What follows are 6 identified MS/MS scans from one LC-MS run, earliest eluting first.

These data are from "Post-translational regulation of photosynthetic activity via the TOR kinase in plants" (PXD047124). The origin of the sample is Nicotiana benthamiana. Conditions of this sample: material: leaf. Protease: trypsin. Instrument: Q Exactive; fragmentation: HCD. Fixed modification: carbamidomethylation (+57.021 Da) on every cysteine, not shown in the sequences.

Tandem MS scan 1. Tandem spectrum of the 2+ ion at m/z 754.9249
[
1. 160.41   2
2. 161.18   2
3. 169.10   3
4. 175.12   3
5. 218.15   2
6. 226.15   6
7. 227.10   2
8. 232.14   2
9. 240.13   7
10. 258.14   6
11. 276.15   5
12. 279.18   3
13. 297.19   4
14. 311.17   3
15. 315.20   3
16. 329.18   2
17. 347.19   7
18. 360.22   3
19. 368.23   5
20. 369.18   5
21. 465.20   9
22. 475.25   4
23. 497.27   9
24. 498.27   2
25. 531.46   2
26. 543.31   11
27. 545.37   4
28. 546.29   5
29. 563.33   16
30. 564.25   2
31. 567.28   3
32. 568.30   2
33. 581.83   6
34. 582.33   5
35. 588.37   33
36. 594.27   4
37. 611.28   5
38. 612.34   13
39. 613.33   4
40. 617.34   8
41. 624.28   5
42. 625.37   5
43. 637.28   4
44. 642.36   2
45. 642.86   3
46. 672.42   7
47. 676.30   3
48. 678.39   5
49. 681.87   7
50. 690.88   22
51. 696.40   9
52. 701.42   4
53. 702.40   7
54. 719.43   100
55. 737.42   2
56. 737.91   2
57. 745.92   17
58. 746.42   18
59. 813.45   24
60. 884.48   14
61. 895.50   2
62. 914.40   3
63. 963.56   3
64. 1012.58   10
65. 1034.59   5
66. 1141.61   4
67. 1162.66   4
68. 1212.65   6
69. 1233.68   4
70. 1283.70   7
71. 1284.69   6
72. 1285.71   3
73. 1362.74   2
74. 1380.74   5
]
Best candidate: KPAAEKAPVAAGAAEK - 99%
Mods: none
Assignments: 169.10 internal PA, 226.15 b(2), 240.13 internal PAA, 258.14 y(2)-H2O, 276.15 y(2), 279.18 b(3)-H2O, 297.19 b(3), 329.18 y(3)-H2O, 347.19 y(3), 368.23 b(4), 369.18 internal PAAE, 475.25 y(5), 497.27 b(5), 546.29 y(6), 568.30 internal PAAEKA, 581.83 b(13)++, 617.34 b(14)++, 625.37 b(6), 642.36 y(14)++, 642.86 y(14)++ isotope, 678.39 b(7)-H2O, 681.87 b(15)++, 690.88 y(15)++, 696.40 b(7), 745.92 precursor-H2O++, 746.42 precursor-NH3++, 813.45 y(9), 884.48 y(10), 963.56 b(10), 1012.58 y(11), 1034.59 b(11), 1141.61 y(12), 1162.66 b(13), 1212.65 y(13), 1233.68 b(14), 1283.70 y(14), 1362.74 b(15), 1380.74 y(15)

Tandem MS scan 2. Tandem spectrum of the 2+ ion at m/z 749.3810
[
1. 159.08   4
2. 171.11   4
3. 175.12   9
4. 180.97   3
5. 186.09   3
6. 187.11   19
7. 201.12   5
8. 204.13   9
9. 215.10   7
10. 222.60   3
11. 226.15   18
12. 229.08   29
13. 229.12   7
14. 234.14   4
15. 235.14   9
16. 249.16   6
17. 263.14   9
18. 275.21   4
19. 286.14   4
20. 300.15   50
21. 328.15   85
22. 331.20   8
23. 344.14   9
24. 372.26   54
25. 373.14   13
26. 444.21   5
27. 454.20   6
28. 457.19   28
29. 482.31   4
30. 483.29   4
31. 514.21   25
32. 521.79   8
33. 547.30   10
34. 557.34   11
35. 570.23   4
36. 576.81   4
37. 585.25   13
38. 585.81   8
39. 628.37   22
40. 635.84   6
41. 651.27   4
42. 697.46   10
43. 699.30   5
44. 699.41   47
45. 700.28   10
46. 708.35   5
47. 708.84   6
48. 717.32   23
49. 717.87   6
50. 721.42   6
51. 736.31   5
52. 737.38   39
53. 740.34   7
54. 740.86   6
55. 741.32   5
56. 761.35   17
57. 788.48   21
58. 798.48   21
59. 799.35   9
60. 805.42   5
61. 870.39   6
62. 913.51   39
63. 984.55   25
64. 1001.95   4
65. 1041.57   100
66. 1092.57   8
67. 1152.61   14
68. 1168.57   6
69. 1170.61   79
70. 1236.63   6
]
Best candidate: (ac)-ADVEGADVAAGQPKK - 99%
Mods: acetylation on the N-terminus
Assignments: 171.11 internal VA, 186.09 internal GQ, 187.11 internal DV-CO, 201.12 internal VE-CO, 215.10 internal DV, 226.15 internal PK, 229.08 b(2), 229.12 internal VE, 275.21 y(2), 300.15 a(3), 328.15 b(3), 344.14 internal DVE, 372.26 y(3), 373.14 internal EGAD, 457.19 b(4), 483.29 y(4)-NH3, 514.21 b(5), 557.34 y(5), 576.81 y(12)-H2O++, 585.25 b(6), 585.81 y(12)++, 628.37 y(6), 699.41 y(7), 700.28 b(7), 798.48 y(8), 799.35 b(8), 870.39 b(9), 913.51 y(9), 984.55 y(10), 1041.57 y(11), 1152.61 y(12)-H2O, 1170.61 y(12)

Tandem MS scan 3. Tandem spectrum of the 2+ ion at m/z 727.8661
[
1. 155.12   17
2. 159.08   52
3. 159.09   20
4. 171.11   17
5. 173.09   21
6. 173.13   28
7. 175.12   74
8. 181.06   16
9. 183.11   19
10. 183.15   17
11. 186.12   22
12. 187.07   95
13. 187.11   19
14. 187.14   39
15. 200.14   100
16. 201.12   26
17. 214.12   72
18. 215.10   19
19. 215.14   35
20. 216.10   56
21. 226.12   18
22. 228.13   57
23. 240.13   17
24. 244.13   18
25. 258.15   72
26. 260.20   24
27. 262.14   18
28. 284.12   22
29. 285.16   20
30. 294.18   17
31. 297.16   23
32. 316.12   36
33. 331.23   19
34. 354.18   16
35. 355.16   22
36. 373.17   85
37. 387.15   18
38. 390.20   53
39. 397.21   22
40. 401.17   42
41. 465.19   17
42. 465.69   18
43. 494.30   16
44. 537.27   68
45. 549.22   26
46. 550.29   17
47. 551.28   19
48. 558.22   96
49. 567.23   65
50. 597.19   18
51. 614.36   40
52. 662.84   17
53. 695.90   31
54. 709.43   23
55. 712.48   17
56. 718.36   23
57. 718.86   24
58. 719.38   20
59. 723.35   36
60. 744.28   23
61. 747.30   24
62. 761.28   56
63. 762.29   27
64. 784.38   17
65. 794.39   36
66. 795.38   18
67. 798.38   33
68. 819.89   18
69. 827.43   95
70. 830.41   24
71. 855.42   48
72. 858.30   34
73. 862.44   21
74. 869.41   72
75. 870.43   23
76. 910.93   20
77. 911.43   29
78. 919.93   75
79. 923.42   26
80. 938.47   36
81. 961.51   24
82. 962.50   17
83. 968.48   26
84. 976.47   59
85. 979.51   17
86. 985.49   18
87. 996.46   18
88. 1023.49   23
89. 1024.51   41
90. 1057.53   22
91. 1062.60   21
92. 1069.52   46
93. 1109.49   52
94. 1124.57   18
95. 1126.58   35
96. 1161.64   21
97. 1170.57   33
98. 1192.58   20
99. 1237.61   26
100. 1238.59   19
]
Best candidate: AAAATTVAFNAGDFK - 90%
Mods: none
Assignments: 186.12 a(3), 214.12 b(3), 285.16 b(4), 294.18 y(2), 537.27 y(5), 718.86 precursor-H2O++, 798.38 y(7), 869.41 y(8), 968.48 y(9), 1069.52 y(10), 1170.57 y(11)

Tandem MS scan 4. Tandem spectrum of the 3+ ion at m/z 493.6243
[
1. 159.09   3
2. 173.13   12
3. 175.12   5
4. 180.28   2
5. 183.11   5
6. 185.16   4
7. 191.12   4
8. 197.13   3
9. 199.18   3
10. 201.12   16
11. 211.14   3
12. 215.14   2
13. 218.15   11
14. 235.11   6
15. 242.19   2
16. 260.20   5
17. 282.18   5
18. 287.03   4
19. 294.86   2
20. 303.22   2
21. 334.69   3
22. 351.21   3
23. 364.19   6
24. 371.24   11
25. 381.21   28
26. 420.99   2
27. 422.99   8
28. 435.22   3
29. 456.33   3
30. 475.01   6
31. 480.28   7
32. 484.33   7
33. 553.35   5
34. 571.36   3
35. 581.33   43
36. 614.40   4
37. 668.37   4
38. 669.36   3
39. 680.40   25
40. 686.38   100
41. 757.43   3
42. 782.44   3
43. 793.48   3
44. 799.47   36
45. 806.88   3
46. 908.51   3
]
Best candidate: RTILSDLVTVYAK - 99%
Mods: none
Assignments: 197.13 internal TI-H2O, 201.12 y(2)-NH3, 215.14 internal TI, 218.15 y(2), 235.11 internal YA, 334.69 b(6)-H2O++, 364.19 y(3)-NH3, 371.24 b(3), 381.21 y(3), 435.22 internal TVYA, 456.33 a(4), 480.28 y(4), 484.33 b(4), 553.35 b(5)-H2O, 571.36 b(5), 581.33 y(5), 668.37 b(6)-H2O, 669.36 b(6)-NH3, 680.40 y(6), 686.38 b(6), 782.44 b(7)-NH3, 793.48 y(7), 799.47 b(7), 908.51 y(8)

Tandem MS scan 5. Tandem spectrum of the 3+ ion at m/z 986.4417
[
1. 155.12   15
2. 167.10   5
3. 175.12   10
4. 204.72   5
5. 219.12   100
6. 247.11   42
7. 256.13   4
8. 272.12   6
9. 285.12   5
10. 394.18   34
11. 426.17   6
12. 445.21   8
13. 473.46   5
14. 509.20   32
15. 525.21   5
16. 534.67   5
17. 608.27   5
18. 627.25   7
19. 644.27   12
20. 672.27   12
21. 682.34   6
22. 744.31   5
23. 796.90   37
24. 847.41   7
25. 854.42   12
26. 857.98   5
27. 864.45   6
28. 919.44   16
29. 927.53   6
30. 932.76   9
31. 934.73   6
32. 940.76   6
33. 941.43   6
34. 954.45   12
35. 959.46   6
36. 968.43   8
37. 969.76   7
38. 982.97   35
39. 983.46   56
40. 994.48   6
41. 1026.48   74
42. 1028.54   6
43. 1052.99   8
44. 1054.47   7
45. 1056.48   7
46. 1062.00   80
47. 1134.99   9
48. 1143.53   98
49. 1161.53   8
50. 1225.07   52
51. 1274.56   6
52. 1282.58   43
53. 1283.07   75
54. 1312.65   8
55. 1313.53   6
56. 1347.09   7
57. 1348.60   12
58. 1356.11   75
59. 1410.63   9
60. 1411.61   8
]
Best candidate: M(ox)VFDYYASGAEDQWTLAENRNAFSR - 99%
Mods: oxidation on M1
Assignments: 175.12 y(1), 219.12 a(2), 247.11 b(2), 394.18 b(3), 426.17 internal FDY, 445.21 b(4)-CH4SO, 509.20 b(4), 608.27 b(5)-CH4SO, 672.27 b(5), 796.90 y(13)++, 847.41 y(7)-NH3, 854.42 y(14)++, 864.45 y(7), 954.45 y(16)++, 982.97 y(17)++, 983.46 y(17)++ isotope, 1026.48 y(18)++, 1052.99 y(19)-H2O++, 1062.00 y(19)++, 1143.53 y(20)++, 1225.07 y(21)++, 1282.58 y(22)++, 1283.07 y(22)++ isotope, 1347.09 y(23)-H2O++, 1348.60 b(23)++, 1356.11 y(23)++

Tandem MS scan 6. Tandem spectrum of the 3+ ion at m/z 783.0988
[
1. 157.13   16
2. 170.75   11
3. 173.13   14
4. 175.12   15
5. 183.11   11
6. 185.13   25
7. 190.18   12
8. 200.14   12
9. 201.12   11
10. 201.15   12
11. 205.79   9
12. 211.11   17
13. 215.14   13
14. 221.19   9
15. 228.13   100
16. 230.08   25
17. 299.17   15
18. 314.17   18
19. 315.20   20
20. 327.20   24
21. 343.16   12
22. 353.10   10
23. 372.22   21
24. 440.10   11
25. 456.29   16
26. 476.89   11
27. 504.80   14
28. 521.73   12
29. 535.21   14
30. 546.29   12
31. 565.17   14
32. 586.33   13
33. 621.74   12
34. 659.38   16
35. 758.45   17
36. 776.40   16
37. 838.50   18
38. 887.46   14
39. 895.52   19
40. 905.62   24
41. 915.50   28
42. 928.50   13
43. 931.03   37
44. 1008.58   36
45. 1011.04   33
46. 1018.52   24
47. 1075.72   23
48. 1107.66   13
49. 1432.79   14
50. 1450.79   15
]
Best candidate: LNVCANLLNDLVHLVIGSSPAK - 99%
Mods: only the fixed ones
Assignments: 200.14 a(2), 201.12 y(2)-NH3, 211.11 b(2)-NH3, 228.13 b(2), 230.08 internal ND, 299.17 internal ANL, 315.20 y(3), 327.20 b(3), 343.16 internal LND, 504.80 y(10)++, 546.29 y(6), 659.38 y(7), 758.45 y(8), 838.50 y(16)++, 895.52 y(17)++, 931.03 y(18)++, 1008.58 y(10), 1011.04 y(19)++, 1107.66 y(11), 1432.79 y(14)-NH3